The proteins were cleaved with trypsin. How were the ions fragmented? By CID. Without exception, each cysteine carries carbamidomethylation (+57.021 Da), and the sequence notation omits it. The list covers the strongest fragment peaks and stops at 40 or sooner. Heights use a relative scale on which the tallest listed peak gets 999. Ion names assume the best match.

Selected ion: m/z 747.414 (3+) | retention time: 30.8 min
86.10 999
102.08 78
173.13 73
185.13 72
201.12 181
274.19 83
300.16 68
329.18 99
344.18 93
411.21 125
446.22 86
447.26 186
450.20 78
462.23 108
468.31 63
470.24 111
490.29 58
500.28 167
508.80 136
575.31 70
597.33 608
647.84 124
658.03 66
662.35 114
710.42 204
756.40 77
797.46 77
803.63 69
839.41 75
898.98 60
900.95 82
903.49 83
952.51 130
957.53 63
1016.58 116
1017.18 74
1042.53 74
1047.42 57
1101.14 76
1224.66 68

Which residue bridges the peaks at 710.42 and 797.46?
The separation is 87.04, consistent with serine (S) at residue mass 87.03.

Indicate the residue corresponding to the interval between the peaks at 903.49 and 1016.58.
gap=113.09; residue=leucine or isoleucine (L/I); residue mass=113.08

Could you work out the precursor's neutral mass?
Evaluating 3 × (m/z − 1.00728) gives 2239.220 Da.

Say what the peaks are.
274.19: y2, 500.28: y4, 597.33: y5, 710.42: y6, 797.46: y7, 1224.66: y11, 201.12: b2, 329.18: b3, 662.35: b6, 903.49: b8, 1016.58: b9, 173.13: a2, 185.13: int(LA), 300.16: int(LAD), 447.26: int(GYLI), 462.23: int(QGYL), 86.10: imm(L/I)

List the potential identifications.
* TVQGYLIQILADQSLPPEVR (confidence 99%)

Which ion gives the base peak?
What appears at m/z 86.10 is imm(L/I), namely the immonium ion of leucine or isoleucine.

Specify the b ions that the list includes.
b2, b3, b6, b8 and b9.

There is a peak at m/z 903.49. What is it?
m/z 903.49 is due to b8, that is, the first 8 residues (TVQGYLIQ), charge 1+.